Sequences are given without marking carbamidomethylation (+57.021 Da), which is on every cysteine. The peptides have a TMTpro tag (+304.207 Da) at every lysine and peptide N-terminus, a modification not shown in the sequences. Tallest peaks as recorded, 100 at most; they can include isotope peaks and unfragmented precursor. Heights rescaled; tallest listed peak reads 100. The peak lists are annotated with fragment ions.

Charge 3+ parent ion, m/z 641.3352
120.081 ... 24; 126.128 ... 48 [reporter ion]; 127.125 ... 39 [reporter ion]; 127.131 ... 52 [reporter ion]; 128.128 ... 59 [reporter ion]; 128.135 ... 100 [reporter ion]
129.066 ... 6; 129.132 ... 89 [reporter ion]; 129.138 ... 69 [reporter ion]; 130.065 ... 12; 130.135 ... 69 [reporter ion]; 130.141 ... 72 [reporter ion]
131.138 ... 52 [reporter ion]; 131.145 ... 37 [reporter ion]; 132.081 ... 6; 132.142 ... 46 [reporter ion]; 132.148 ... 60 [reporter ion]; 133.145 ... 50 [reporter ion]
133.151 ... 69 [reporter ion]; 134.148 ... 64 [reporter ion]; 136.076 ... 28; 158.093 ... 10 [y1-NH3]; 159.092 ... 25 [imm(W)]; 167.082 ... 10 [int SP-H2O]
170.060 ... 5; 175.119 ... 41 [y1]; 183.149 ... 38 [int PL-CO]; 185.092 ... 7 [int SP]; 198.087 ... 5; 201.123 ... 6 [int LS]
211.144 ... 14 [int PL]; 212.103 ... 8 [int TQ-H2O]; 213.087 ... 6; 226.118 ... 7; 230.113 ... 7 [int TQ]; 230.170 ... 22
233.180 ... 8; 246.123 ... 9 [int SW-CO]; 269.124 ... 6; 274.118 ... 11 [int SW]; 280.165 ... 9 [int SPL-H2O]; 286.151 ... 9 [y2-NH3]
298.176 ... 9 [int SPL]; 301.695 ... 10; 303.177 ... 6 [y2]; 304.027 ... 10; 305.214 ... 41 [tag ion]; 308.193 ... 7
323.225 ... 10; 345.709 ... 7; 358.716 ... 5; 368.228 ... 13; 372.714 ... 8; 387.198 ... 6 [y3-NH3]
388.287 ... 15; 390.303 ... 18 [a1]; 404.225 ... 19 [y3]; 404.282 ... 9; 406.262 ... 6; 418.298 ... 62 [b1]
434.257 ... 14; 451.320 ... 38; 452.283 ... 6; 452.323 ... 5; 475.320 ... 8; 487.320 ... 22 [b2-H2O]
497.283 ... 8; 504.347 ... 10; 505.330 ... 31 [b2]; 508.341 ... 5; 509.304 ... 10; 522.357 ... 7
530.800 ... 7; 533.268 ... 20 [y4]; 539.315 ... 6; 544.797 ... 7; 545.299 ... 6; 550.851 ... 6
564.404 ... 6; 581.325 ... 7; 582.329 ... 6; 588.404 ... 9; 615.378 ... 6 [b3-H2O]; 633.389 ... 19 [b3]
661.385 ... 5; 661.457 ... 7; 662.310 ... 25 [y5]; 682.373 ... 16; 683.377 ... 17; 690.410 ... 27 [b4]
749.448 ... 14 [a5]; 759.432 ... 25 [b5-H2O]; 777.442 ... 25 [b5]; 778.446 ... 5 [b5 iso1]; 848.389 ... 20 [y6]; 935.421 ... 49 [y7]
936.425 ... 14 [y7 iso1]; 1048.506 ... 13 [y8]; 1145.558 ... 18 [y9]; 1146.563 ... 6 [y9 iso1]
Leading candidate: LSQGSPLSWEETQR (confidence 0.99)
PTMs: only the fixed ones
Theoretical neutral mass: 1920.9866 Da
Matched intensity: 79%
Cleavages seen: 13 of 13
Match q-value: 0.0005
From protein: Glutamate--cysteine ligase catalytic subunit (Gclc, P19468)
Location: 4-17
Taxon: Rattus norvegicus
Measured neutral mass: 1920.984 Da
Cleavage: one end was not made by the enzyme

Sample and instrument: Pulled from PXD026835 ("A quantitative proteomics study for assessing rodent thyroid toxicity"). The sample was prepared from Rattus norvegicus. Sample details: strain: Wistar (RjHan:WI), male; material: liver; fraction: 2. Protein digestion was performed with trypsin. The instrument in this experiment was Q Exactive HF; ions were fragmented by HCD.